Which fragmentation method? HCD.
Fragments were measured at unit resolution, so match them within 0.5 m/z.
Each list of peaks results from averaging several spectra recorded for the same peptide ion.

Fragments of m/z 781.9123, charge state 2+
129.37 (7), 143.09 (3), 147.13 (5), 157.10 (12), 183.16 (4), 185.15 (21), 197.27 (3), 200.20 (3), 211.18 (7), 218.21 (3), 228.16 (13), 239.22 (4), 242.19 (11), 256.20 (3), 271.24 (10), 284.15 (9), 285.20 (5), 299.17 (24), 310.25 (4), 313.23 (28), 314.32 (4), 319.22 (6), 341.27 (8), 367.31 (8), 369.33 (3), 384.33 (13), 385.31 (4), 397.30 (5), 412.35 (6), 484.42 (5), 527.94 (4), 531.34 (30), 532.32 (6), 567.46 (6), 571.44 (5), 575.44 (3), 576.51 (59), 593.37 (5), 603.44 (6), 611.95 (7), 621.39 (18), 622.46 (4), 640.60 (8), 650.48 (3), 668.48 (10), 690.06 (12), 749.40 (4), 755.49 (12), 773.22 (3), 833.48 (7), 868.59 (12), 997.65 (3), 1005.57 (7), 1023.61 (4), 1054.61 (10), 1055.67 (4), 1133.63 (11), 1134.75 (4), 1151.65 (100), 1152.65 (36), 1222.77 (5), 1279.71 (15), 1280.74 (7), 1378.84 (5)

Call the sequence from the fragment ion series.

The precursor is at m/z 781.9123, its charge is 2+, and its neutral mass is 1561.810 Da.

Reading the y ions from the C-terminus, with water plus a proton (19.018) as the start:
y1 147.13: +128.11 = K/Q
y2 218.21: +71.08 = A
y3 319.22: +101.01 = T
y5 531.34: +212.12 = a gap that may be D + P, or L/I + V (this step gives no order)
y6 668.48: +137.14 = H
y7 755.49: +87.01 = S
y8 868.59: +113.10 = L/I
y9 997.65: +129.06 = E
y10 1054.61: +56.96 = G
y11 1151.65: +97.04 = P
y12 1222.77: +71.12 = A
y13 1279.71: +56.94 = G
y14 1378.84: +99.13 = V
Remainder from the last y ion to MH+: 183.98 = a gap that may be A + L/I, or P + S (this step gives no order)

From the N-terminus, the b series, with one proton (1.007) as its origin:
b2 185.15: +184.14 = a gap that may be A + L/I, or P + S (this step gives no order)
b3 284.15: +99.00 = V
b4 341.27: +57.12 = G
b5 412.35: +71.08 = A

What the steps support is (184.14 Da)VGAPGELSH(212.12 Da)TA(K/Q); they leave the rest open. Read L as L or I.

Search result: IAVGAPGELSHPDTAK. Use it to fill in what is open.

Gap 184.14 -> IA (184.121)
Gap 212.12 -> PD (212.080)
Its calculated mass is 1561.810 Da, and the precursor gives 1561.810.

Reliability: 99%
Matched peaks: y1 147.13; y2 218.21; y3 319.22; y5 531.34; y6 668.48; y7 755.49; y8 868.59; y9 997.65; y10 1054.61; y10 2+ 527.94; y11 1151.65; y11 2+ 576.51; y12 1222.77; y12 2+ 611.95; y13 1279.71; y13 2+ 640.60; y14 1378.84; y14 2+ 690.06; b2 185.15; b3 284.15; b4 341.27; b5 412.35; y2-H2O 200.20; y6-H2O 650.48; y11-H2O 1133.63; a2 157.10; a3 256.20; a4 313.23; a5 384.33; y5 13C 532.32; y10 13C 1055.67; y11-H2O 13C 1134.75; y11 13C 1152.65; y13 13C 1280.74